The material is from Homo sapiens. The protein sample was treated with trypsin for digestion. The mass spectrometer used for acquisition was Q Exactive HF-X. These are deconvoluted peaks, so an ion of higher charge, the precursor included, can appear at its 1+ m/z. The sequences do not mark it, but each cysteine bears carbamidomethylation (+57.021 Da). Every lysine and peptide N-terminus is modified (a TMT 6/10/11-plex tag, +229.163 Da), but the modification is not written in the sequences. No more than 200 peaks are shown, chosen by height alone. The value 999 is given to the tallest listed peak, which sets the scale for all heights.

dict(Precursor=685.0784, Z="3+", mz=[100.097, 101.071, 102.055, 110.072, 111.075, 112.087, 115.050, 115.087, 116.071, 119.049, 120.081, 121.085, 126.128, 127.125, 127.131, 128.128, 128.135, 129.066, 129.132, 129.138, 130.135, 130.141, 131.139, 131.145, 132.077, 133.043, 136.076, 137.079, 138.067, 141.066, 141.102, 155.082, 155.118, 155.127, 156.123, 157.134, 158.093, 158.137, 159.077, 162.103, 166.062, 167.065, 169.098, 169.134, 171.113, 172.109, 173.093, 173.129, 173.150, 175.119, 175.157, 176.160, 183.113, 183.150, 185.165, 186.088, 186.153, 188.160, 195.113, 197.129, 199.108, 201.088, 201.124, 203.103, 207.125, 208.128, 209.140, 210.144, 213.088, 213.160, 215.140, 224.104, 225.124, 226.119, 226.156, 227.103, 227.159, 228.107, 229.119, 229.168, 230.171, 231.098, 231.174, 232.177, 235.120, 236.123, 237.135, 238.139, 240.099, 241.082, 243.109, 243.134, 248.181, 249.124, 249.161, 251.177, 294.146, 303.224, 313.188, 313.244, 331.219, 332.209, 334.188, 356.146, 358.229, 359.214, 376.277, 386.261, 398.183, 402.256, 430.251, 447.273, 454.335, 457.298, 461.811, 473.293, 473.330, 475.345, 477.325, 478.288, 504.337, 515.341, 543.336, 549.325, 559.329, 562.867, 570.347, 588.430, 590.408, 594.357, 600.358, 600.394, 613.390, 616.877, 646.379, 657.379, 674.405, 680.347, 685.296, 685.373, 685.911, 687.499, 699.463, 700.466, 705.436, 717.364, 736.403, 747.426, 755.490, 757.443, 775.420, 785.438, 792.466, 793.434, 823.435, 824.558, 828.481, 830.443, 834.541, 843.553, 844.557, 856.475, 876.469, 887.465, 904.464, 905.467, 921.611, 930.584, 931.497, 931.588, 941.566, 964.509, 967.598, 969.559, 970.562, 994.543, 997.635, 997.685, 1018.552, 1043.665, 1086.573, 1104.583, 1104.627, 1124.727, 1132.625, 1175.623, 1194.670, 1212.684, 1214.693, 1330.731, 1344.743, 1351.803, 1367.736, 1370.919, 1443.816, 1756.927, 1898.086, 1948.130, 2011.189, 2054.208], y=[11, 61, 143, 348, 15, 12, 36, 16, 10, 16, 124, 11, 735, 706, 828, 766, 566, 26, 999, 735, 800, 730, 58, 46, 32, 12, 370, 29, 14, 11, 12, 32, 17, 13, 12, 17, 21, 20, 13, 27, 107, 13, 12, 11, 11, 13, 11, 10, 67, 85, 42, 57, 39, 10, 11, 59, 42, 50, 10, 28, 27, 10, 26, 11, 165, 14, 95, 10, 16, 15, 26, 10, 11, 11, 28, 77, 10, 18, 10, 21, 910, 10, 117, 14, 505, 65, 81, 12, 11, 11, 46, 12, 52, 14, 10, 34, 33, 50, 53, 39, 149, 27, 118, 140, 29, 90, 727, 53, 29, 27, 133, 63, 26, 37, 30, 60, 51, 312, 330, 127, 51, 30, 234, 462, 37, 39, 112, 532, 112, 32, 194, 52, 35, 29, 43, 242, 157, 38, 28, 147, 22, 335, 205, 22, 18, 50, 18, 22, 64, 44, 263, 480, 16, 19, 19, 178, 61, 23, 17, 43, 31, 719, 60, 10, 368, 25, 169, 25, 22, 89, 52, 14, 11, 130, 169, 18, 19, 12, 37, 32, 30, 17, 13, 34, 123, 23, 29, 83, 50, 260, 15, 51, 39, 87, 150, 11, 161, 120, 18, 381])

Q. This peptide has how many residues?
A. The peptide has 15 residues.

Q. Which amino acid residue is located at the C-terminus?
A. Lysine, written K.

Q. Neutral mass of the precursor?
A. 2052.213 Da, calculated as (m/z − 1.00728) × 3.

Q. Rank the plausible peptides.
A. EALGGQALYPHVLVK
Probability: 99%

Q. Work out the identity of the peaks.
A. immonium Q = 101.071, immonium E = 102.055, immonium H = 110.072, immonium H isotope = 111.075, tag reporter = 126.128, tag reporter = 127.125, tag reporter = 127.131, tag reporter = 128.128, tag reporter = 128.135, tag reporter = 129.132, tag reporter = 129.138, tag reporter = 130.135, tag reporter = 130.141, tag reporter = 131.139, tag reporter = 131.145, immonium Y = 136.076, immonium Y isotope = 137.079, cleaved tag = 230.171, cleaved tag isotope = 231.174, cleaved tag 2nd isotope = 232.177, int GGQ = 243.109, int QAL = 313.188, a(1) = 331.219, int PHV = 334.188, b(1) = 359.214, y(1) = 376.277, int YPH = 398.183, a(2) = 402.256, b(2) = 430.251, int PHVL = 447.273, y(2) = 475.345, a(3) = 515.341, b(3) = 543.336, y(3) = 588.430, b(4) = 600.358, b(5) = 657.379, y(4) = 687.499, a(6) = 757.443, b(6) = 785.438, y(5) = 824.558, a(7) = 828.481, b(7) = 856.475, y(6) = 921.611, a(8) = 941.566, b(8) = 969.559, a(9) = 1104.627, b(9) = 1132.625

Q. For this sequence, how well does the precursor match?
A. Error in ppm: -0.2 (calculated m/z 685.0785).

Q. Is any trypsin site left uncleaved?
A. There are none.

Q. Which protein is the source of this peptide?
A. Heterogeneous nuclear ribonucleoprotein U-like protein 1 (HNRNPUL1, Q9BUJ2), residues 361 to 375.

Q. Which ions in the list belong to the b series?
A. b1, b2, b3, b4, b5, b6, b7, b8 and b9.